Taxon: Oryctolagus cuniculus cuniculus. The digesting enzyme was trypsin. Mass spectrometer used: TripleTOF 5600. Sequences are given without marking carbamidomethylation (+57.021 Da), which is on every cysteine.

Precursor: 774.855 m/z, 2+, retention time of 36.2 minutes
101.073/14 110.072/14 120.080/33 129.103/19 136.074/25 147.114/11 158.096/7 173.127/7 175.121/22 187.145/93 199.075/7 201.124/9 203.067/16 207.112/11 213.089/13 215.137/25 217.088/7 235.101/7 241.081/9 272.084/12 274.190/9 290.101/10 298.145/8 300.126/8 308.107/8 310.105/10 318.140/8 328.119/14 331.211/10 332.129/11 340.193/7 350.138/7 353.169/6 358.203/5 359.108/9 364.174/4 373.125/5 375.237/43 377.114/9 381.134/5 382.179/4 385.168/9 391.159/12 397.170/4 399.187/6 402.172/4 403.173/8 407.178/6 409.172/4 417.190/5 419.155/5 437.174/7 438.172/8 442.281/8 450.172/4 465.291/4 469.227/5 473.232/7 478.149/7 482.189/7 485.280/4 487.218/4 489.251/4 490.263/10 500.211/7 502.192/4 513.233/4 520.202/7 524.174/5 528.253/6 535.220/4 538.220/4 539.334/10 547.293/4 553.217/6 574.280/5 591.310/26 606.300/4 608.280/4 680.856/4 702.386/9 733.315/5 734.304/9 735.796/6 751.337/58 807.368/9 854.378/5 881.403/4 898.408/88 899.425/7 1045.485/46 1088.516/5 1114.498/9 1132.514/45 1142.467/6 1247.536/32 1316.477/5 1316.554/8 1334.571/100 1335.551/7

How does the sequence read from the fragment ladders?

The precursor's neutral mass is 1547.695 Da, given m/z 774.855 and charge 2+.

Beginning at water plus a proton (19.018), read the y ions from the C-terminus:
y1 175.121: +156.103 = R
y2 274.190: +99.069 = V
y3 375.237: +101.047 = T
y4 490.263: +115.026 = D
y5 591.310: +101.047 = T
y6 751.337: +160.027 = C(+57.02)
y7 898.408: +147.071 = F
y8 1045.485: +147.077 = F
y9 1132.514: +87.029 = S
y10 1247.536: +115.022 = D
y11 1334.571: +87.035 = S
Gap between the last y ion and the whole peptide (MH+): 214.13 = perhaps L/I + T (order unknown)

Series: b; read from: N-terminus; start: a proton (1.007):
b2 215.137: +214.130 = perhaps L/I + T (order unknown)
b4 417.190: +202.053 = perhaps D + S (order unknown)

What the steps support is <gap 214.130>SDSFFCTDTVR; they leave the rest open.

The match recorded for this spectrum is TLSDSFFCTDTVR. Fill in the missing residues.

214.130 = TL (calculated 214.132)
The whole peptide comes to 1547.693 Da, against 1547.695 measured.

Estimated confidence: high, 99%
What each peak is:
y1	175.121
y2	274.190
y3	375.237
y4	490.263
y5	591.310
y6	751.337
y7	898.408
y8	1045.485
y9	1132.514
y10	1247.536
y11	1334.571
b2	215.137
b4	417.190
y3-NH3	358.203
y4-NH3	473.232
y5-NH3	574.280
y6-H2O	733.315
y6-NH3	734.304
y9-H2O	1114.498
y11-H2O	1316.554
b4-H2O	399.187
a2	187.145
int(LS-CO)	173.127
int(LS)	201.124
int(SD)	203.067
int(SDS)	290.101
int(FC)	308.107
int(DSF)	350.138
int(CTD)	377.114
int(SFF)	382.179
Imm-F	120.080